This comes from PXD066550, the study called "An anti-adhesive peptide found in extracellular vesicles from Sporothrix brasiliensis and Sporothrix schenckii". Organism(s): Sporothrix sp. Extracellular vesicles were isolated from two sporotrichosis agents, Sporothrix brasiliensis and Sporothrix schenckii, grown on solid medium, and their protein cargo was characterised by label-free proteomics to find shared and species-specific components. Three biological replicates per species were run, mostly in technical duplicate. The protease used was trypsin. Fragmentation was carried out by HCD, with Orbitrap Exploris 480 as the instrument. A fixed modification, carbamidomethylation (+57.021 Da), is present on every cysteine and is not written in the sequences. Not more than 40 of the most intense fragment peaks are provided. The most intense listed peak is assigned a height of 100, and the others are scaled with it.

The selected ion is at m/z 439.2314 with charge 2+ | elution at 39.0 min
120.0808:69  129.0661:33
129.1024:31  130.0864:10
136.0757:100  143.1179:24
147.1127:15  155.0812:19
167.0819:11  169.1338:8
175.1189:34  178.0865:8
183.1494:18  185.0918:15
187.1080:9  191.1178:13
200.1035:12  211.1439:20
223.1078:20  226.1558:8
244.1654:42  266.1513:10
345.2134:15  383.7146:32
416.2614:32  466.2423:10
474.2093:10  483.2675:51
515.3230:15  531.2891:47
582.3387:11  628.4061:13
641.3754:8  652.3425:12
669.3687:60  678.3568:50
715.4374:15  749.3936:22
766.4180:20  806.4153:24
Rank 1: AGAFDQLR
How sure: confident, 99%
Molecular formula: C38H60N12O12
Precursor mass error: +3.3 ppm
Intensity explained: 34%
Bond coverage: 6 of 7
Measured neutral mass: 876.448 Da
Order taken from the database: Q6-L7
Marked peaks: immonium F at 120.08, b2 at 129.07, y1 at 175.12, b3 at 200.10, y4^2 at 266.15, y3 at 416.26, y4 at 531.29, y5 at 678.36, y6 at 749.39, y7 at 806.42